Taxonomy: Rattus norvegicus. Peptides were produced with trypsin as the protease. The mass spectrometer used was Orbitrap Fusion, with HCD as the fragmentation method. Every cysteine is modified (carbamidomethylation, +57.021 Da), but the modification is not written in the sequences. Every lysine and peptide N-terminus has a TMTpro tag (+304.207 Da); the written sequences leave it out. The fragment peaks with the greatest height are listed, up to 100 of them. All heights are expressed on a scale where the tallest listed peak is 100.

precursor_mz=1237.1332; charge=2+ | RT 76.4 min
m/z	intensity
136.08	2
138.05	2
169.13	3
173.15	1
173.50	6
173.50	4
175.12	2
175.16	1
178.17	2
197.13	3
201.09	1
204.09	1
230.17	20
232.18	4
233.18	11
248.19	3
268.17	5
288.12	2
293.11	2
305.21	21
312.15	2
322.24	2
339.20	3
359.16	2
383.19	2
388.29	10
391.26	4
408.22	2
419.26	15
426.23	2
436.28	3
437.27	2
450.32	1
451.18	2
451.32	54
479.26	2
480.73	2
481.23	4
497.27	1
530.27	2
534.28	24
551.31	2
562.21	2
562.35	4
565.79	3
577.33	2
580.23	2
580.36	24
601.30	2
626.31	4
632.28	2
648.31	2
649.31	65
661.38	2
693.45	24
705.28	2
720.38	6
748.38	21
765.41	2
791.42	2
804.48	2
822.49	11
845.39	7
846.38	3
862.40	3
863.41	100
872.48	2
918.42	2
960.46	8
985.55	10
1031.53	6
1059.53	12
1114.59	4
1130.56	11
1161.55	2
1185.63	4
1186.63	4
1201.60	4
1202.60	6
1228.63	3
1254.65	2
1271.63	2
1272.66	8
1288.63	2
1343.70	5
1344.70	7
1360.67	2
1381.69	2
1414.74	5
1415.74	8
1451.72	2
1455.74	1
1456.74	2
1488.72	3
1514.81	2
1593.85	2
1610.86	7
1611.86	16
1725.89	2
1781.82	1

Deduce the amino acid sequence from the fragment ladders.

The precursor is at m/z 1237.1332, its charge is 2+, and its neutral mass is 2472.252 Da.

The y ions, taken from the C-terminus, build up from water plus a proton (19.018):
y1 451.32: +432.30 = K(+304.21)
y2 580.36: +129.04 = E
y3 693.45: +113.09 = L/I
y4 822.49: +129.04 = E
y5 985.55: +163.06 = Y
y6 1114.59: +129.04 = E
y7 1185.63: +71.04 = A
y8 1272.66: +87.03 = S
y9 1343.70: +71.04 = A
y10 1414.74: +71.04 = A
y12 1610.86: +196.12 = a gap consistent with P + V
y13 1725.89: +115.03 = D
From: last y ion; to: whole peptide (MH+); difference: 747.37 = an unread stretch

For the b series, read from the N-terminus and start from a proton (1.007):
b1 419.26: +418.25 = N with the terminal +304.21
b2 534.28: +115.02 = D
b3 649.31: +115.03 = D
b4 748.38: +99.07 = V
b5 863.41: +115.03 = D
b6 960.46: +97.05 = P
b7 1059.53: +99.07 = V
b8 1130.56: +71.03 = A
b9 1201.60: +71.04 = A
b10 1288.63: +87.03 = S
b12 1488.72: +200.09 = a gap consistent with A + E

Peptide matched to the spectrum: NDDVDPVAASAEYELEK, computed mass 2472.252 Da. Caveat: nothing in these steps tells L from I.

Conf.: secure, 99%
Explained peaks:
| m/z | ion |
|---|---|
| 136.08 | imm Y |
| 169.13 | internal PV-CO |
| 197.13 | internal PV |
| 201.09 | internal AE |
| 268.17 | internal PVA |
| 288.12 | internal SAE |
| 293.11 | internal EY |
| 305.21 | whole tag |
| 312.15 | internal VDP |
| 339.20 | internal PVAA |
| 359.16 | internal ASAE |
| 383.19 | internal DPVA |
| 391.26 | a1 |
| 419.26 | b1 |
| 426.23 | internal PVAAS |
| 451.18 | internal SAEY |
| 451.32 | y1 |
| 497.27 | internal PVAASA |
| 534.28 | b2 |
| 562.35 | y2-H2O |
| 580.36 | y2 |
| 632.28 | b3-NH3 |
| 649.31 | b3 |
| 693.45 | y3 |
| 720.38 | a4 |
| 748.38 | b4 |
| 804.48 | y4-H2O |
| 822.49 | y4 |
| 845.39 | b5-H2O |
| 846.38 | b5-NH3 |
| 863.41 | b5 |
| 960.46 | b6 |
| 985.55 | y5 |
| 1031.53 | a7 |
| 1059.53 | b7 |
| 1114.59 | y6 |
| 1130.56 | b8 |
| 1185.63 | y7 |
| 1186.63 | y7 M+1 |
| 1201.60 | b9 |
| 1202.60 | b9 M+1 |
| 1254.65 | y8-H2O |
| 1272.66 | y8 |
| 1288.63 | b10 |
| 1343.70 | y9 |
| 1344.70 | y9 M+1 |
| 1414.74 | y10 |
| 1415.74 | y10 M+1 |
| 1488.72 | b12 |
| 1610.86 | y12 |
| 1725.89 | y13 |